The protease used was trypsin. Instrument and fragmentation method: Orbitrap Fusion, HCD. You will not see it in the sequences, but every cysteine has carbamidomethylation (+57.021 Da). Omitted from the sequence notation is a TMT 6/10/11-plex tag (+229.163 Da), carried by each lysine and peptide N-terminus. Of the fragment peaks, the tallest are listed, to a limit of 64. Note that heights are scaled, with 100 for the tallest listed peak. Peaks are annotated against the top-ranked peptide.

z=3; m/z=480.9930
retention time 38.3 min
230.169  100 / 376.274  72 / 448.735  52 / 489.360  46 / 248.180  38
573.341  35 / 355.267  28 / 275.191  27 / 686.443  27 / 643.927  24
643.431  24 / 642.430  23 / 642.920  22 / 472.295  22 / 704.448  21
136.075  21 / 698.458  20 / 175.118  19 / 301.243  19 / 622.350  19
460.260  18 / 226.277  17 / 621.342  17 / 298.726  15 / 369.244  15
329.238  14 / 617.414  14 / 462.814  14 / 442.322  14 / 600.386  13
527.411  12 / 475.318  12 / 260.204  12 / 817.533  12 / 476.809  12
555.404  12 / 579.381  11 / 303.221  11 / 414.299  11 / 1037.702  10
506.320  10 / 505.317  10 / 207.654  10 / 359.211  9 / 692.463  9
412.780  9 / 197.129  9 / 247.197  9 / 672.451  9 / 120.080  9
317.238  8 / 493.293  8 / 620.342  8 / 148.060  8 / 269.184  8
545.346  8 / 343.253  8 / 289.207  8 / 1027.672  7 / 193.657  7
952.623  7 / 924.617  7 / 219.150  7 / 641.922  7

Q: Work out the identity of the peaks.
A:
376.27,y1
489.36,y2
617.41,y3
704.45,y4
817.53,y5
1027.67,y7
414.30,b1
207.65,b1(2+)
412.78,b5(2+)
476.81,b6(2+)
600.39,y3-NH3
686.44,y4-H2O
475.32,parent-NH3(3+)
230.17,tag ion

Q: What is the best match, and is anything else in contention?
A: R(me2)PLLSQLK - strong

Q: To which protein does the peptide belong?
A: Death-inducer obliterator 1 (DIDO1, Q9BTC0), residues 1894 to 1901.

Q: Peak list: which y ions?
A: y1, y2, y3, y4, y5 and y7.